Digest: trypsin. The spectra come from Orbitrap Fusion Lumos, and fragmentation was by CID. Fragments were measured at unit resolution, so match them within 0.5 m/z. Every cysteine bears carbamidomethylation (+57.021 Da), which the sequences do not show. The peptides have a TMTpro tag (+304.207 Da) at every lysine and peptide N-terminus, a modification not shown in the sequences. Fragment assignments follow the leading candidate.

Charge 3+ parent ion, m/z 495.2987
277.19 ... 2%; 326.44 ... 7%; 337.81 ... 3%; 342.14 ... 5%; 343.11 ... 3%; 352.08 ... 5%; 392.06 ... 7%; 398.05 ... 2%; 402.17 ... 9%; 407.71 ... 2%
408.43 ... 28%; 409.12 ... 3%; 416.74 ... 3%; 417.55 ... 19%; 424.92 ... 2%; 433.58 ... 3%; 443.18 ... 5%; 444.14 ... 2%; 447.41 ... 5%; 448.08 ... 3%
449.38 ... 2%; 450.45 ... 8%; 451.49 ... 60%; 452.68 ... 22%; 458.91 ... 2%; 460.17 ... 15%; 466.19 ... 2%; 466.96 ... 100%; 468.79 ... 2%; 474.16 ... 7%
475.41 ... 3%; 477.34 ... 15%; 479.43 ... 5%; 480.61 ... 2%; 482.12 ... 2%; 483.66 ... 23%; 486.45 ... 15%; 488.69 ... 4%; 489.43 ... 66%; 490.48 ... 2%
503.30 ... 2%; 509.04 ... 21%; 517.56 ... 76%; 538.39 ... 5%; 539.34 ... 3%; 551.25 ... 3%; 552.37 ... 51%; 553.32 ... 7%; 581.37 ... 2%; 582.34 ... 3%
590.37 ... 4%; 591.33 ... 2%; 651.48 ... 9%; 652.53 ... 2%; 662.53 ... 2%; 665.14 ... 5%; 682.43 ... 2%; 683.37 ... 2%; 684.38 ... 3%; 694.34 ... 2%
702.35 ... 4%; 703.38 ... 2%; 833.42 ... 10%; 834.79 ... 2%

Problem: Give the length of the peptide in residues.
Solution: Peptide length = 8 residues.

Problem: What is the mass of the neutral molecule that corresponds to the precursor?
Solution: 1482.874 Da, the result of (m/z minus 1.00728) times 3.

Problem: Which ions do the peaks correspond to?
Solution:
451.49,y1
552.37,y2
651.48,y3
483.66,y6++
702.35,b4
833.42,b5
417.55,b5++
466.96,b6++
517.56,b7++
408.43,b5-H2O++
489.43,precursor-H2O+++
452.68,y1 13C
553.32,y2 13C
652.53,y3 13C
703.38,b4 13C

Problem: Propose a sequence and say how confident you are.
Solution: VNPSMVTK - 95%

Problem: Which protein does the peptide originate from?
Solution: WASH complex subunit 5 (WASHC5, Q12768), residues 574 to 581.

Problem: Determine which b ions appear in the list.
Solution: b4, b5, b6 and b7.

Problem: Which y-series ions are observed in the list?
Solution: y1, y2, y3 and y6.

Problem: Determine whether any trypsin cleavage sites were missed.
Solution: None were missed.